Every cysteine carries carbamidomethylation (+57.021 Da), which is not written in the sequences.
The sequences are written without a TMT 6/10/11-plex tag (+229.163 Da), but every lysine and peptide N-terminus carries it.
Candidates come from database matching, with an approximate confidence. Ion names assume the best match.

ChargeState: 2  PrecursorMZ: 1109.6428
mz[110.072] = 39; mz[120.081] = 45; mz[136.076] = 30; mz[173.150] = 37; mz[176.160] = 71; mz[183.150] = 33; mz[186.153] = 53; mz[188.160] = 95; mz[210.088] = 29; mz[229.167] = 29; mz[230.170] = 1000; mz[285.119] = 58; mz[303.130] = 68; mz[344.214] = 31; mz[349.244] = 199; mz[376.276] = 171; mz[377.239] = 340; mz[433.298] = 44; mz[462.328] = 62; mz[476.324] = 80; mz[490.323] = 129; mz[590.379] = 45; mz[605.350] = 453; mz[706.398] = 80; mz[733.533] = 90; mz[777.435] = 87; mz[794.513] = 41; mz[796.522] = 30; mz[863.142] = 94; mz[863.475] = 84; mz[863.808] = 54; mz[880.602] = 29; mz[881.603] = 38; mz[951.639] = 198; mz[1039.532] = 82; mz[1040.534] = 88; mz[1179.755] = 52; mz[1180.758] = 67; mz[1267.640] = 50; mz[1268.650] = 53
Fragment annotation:
376.276: y1
733.533: y2
880.602: y3
951.639: y4
1179.755: y6
590.379: y6^2+
377.239: b1
490.323: b2
605.350: b3
706.398: b4
777.435: b5
1039.532: b7
1267.640: b9
349.244: a1
462.328: a2
120.081: imm F
230.170: intact tag
1040.534: b7 M+1
1180.758: y6 M+1
1268.650: b9 M+1
Best candidate: FLDTAFDLDAFKK (prob. 99%)
Precursor mass error: +2.5 ppm; Share of listed intensity explained: 76%; Organism: Mus musculus; Residues the ladder does not order: F6-D7, L8-D9

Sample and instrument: Sample species: Mus musculus. Protein cleavage by trypsin. Acquisition details: instrument Q Exactive, fragmentation HCD.